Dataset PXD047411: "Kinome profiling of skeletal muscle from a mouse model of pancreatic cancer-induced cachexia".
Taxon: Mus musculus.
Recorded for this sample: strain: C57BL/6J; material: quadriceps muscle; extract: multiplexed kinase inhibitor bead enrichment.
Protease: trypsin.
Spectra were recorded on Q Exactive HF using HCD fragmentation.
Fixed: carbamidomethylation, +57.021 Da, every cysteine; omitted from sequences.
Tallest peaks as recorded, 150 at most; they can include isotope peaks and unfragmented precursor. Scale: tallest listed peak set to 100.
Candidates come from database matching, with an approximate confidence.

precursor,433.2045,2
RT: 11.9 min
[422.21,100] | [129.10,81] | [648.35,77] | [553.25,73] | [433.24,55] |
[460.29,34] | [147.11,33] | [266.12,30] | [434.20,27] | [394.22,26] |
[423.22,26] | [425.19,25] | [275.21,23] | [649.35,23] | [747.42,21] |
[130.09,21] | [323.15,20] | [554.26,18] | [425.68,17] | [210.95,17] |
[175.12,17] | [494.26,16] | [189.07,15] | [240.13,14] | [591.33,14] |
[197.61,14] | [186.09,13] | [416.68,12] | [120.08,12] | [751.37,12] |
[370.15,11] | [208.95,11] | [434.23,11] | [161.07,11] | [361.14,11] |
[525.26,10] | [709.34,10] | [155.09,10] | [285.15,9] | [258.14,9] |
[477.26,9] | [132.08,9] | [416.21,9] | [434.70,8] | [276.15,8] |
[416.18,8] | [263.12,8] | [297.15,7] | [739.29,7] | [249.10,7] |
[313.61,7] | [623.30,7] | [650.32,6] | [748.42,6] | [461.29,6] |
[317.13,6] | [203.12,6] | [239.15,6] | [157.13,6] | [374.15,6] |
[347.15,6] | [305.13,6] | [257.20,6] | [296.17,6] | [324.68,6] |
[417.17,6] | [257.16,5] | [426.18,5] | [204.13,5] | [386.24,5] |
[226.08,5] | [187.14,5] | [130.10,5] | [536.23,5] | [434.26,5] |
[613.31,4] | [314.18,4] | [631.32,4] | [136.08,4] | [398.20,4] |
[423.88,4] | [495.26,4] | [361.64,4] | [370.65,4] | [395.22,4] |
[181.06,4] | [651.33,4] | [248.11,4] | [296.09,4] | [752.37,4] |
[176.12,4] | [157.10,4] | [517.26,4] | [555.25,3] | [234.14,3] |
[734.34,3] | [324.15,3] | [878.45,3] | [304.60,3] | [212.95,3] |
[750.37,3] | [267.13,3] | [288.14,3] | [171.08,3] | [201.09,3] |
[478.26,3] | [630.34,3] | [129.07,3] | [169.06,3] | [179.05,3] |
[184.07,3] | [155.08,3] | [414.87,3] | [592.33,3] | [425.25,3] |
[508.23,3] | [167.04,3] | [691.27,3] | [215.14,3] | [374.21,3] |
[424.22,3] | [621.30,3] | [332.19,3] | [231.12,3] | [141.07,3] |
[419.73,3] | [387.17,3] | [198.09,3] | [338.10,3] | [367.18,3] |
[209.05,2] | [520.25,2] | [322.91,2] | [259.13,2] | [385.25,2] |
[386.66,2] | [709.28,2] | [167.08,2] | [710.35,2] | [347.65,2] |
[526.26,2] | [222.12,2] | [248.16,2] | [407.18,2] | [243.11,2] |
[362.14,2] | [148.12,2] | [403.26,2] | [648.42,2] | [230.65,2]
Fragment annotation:
147.11: y1 +K
276.15: y2 +E
494.26: y4 +AF
623.30: y5 +E
243.11: b2 +NQ
129.10: y1-H2O
130.09: y1-NH3
258.14: y2-H2O
259.13: y2-NH3
734.34: y6-NH3
367.18: y6-H2O^2
226.08: b2-NH3
120.08: imm. F
130.10: y1-H2O isotope
148.12: y1 isotope
495.26: y4 isotope
Candidates, best first: {"NQEAFEK": "90%"}
PTMs: none; Elemental formula: C37H56N10O14; Theoretical neutral mass: 864.3977 Da; Mass error: -3.8 ppm; Explained intensity: 15%; Protein: Obscurin (Obscn, A2AAJ9)